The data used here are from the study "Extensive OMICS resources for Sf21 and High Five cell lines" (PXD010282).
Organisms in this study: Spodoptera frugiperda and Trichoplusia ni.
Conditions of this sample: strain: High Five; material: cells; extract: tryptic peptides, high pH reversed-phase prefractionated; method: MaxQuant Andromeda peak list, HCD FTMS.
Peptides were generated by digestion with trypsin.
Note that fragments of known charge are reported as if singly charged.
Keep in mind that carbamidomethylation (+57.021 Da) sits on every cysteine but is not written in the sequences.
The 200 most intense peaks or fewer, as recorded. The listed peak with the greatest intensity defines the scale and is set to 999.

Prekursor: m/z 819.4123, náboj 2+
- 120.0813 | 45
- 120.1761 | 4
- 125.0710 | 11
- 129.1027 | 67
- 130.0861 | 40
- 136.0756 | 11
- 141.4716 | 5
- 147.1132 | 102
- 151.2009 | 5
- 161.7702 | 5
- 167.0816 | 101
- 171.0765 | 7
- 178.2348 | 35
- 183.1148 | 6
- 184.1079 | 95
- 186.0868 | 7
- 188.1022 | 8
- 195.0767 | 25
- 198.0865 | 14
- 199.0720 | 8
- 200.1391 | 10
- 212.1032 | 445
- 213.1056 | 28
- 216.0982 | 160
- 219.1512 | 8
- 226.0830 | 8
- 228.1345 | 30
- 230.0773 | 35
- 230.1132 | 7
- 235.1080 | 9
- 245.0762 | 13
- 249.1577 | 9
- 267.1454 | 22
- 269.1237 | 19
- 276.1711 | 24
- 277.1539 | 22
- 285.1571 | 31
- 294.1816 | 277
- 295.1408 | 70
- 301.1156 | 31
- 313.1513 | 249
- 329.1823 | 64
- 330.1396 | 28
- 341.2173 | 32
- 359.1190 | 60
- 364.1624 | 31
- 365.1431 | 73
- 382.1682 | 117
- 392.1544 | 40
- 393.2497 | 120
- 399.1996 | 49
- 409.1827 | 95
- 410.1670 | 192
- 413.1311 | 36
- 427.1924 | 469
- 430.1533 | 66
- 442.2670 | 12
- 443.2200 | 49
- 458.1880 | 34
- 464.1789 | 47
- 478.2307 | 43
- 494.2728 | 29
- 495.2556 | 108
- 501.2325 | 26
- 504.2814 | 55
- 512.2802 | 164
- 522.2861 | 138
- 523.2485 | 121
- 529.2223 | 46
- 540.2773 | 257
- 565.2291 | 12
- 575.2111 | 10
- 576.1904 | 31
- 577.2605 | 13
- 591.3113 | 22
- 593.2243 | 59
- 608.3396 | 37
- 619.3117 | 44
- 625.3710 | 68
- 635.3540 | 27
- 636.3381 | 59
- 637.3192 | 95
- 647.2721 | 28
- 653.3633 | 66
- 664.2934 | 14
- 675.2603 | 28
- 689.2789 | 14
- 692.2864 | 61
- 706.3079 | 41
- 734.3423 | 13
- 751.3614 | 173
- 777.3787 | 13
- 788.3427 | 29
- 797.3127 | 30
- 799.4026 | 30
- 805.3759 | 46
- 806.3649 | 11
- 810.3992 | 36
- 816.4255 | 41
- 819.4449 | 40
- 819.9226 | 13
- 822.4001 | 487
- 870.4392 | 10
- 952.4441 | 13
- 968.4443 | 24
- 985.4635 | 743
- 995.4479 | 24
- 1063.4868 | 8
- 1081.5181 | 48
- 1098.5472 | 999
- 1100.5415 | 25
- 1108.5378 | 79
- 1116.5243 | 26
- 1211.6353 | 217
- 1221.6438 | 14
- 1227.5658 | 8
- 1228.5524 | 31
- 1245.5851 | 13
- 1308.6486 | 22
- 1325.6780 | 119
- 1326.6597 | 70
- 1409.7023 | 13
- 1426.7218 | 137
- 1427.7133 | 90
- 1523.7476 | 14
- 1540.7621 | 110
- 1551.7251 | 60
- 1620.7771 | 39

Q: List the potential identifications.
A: PNTNILYANDEVFK
Match confidence: 99%

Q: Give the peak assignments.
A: imm(F) = 120.0813; y1-H2O = 129.1027; y1-NH3 = 130.0861; imm(Y) = 136.0756; y1 = 147.1132; a2 = 184.1079; internal AN = 186.0868; internal NT-CO = 188.1022; b2-NH3 = 195.0767; internal NT-H2O = 198.0865; internal NI-CO = 200.1391; b2 = 212.1032; b2 isotope = 213.1056; internal NT = 216.0982; internal NI = 228.1345; internal ND = 230.0773; internal YA = 235.1080; internal DE = 245.0762; y2-H2O = 276.1711; y2-NH3 = 277.1539; a3 = 285.1571; y2 = 294.1816; b3-H2O = 295.1408; internal AND = 301.1156; b3 = 313.1513; internal TNI = 329.1823; internal NTN = 330.1396; internal NIL = 341.2173; internal NDE = 359.1190; y3 = 393.2497; a4 = 399.1996; b4-H2O = 409.1827; b4-NH3 = 410.1670; b4 = 427.1924; internal TNIL = 442.2670; internal NDEV = 458.1880; internal YAND = 464.1789; y4-H2O = 504.2814; a5 = 512.2802; b5-NH3 = 523.2485; b5 = 540.2773; y5-H2O = 619.3117; a6 = 625.3710; b6-H2O = 635.3540; b6-NH3 = 636.3381; y5 = 637.3192; b6 = 653.3633; y6-NH3 = 734.3423; y6 = 751.3614; b7-NH3 = 799.4026; y7-NH3 = 805.3759; precursor-H2O++ = 810.3992; b7 = 816.4255; y7 = 822.4001; b8-NH3 = 870.4392; y8-NH3 = 968.4443; y8 = 985.4635; y9-NH3 = 1081.5181; y9 = 1098.5472; b10 = 1116.5243; y10 = 1211.6353; b11-H2O = 1227.5658; b11-NH3 = 1228.5524; b11 = 1245.5851; y11-NH3 = 1308.6486; y11 = 1325.6780; y12-NH3 = 1409.7023; y12 = 1426.7218; y12 isotope = 1427.7133; y13-NH3 = 1523.7476; y13 = 1540.7621

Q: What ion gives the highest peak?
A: m/z 1098.5472 is due to y9, that is, the last 9 residues (LYANDEVFK), charge 1+.

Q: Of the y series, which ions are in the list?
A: y1, y2, y3, y5, y6, y7, y8, y9, y10, y11, y12 and y13.